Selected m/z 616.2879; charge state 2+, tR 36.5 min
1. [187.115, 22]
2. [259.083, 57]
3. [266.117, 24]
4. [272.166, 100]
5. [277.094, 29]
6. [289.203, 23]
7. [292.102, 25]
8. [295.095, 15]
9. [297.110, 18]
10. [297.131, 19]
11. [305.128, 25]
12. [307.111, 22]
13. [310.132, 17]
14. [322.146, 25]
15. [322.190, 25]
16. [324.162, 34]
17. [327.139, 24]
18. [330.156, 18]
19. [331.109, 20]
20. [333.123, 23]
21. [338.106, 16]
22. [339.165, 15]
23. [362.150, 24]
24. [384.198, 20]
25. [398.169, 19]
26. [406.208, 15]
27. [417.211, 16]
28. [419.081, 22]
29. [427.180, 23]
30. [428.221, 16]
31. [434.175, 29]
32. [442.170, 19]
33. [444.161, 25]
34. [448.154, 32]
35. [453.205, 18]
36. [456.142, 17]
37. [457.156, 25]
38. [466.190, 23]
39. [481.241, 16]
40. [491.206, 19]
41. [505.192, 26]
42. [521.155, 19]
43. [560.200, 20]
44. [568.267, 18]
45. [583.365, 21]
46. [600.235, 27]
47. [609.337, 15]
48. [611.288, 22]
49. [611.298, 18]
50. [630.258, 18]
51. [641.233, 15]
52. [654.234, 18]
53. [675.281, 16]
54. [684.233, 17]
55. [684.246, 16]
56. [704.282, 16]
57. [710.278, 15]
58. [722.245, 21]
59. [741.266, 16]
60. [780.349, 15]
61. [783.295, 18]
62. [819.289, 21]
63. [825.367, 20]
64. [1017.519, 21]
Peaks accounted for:
272.17	y3 +PGV
428.22	b4
704.28	b6 +EM(ox)
Top hit: DVNVEM(ox)NAAPGV (90%)
Theoretical neutral mass: 1230.5551 Da; Share of listed intensity explained: 9%; Bond coverage: 3 of 11; Measured neutral mass: 1230.561 Da; Order not shown by the fragments: D1-V4, E5-M6, N7-A9, P10-V12

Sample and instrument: rAAV preparations enriched with Urtica dioica lectin at protein level, optionally Asp-N digested and glycopeptides re-enriched with UDA; LC-MS/MS on timsTOF fleX for glycopeptide identification. Experimental condition: organism: adeno-associated virus (recombinant vector); strain: AAV serotype 5; material: purified recombinant AAV vector preparation. The digestion used Asp-N. MS instrument: timsTOF fleX MALDI-2.